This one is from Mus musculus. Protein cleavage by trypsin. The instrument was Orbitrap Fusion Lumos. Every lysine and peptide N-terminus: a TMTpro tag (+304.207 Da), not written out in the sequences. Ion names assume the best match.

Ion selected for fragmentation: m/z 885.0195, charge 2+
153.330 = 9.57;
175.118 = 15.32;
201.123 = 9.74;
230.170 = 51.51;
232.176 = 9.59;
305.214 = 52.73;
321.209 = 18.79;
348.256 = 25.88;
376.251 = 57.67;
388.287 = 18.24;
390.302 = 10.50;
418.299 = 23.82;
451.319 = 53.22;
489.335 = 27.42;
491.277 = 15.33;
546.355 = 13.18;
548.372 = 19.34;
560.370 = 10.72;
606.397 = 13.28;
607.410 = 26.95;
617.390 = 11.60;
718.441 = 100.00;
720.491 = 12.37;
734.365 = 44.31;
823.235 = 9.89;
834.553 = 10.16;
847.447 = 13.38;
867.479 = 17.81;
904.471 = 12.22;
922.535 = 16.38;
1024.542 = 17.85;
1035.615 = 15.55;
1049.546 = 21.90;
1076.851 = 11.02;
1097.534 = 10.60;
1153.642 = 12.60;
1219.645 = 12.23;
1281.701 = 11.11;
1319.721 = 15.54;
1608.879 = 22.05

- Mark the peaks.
  y1	451.319
y3	607.410
y4	720.491
b1	376.251
b2	489.335
b3	617.390
b4	718.441
b7	1049.546
b9	1219.645
a1	348.256
cleaved tag	305.214

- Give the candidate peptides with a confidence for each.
    AIQTESDLGVK (firm, 99%)

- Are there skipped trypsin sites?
  No.

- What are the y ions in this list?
  y1, y3 and y4.

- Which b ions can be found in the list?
  b1, b2, b3, b4, b7 and b9.